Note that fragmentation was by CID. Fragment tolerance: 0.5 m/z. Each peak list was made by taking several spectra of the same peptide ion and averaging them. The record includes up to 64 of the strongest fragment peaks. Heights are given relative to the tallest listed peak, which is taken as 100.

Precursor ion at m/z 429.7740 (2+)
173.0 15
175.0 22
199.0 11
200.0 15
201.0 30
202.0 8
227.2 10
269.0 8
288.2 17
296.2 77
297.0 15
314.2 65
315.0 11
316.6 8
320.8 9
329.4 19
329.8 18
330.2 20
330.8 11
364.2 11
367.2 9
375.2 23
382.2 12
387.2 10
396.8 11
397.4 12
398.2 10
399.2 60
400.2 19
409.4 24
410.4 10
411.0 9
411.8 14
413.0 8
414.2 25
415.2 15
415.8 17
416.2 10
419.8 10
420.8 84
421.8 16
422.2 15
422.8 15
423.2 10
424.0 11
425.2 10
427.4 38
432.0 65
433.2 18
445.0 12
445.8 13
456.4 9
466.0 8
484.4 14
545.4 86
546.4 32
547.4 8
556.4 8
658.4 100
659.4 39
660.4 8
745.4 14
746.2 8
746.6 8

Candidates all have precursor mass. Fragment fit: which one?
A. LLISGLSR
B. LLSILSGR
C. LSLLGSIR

Option C.

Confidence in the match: near certain, 99%
What each peak is:
ion	m/z
y1	175.0
y2	288.2
y3	375.2
y4	432.0
y5	545.4
y6	658.4
y7	745.4
b2	201.0
b3	314.2
b4	427.4
b5	484.4
b3-H2O	296.2
a2	173.0
precursor-H2O++	420.8
y5 13C	546.4
y6 13C	659.4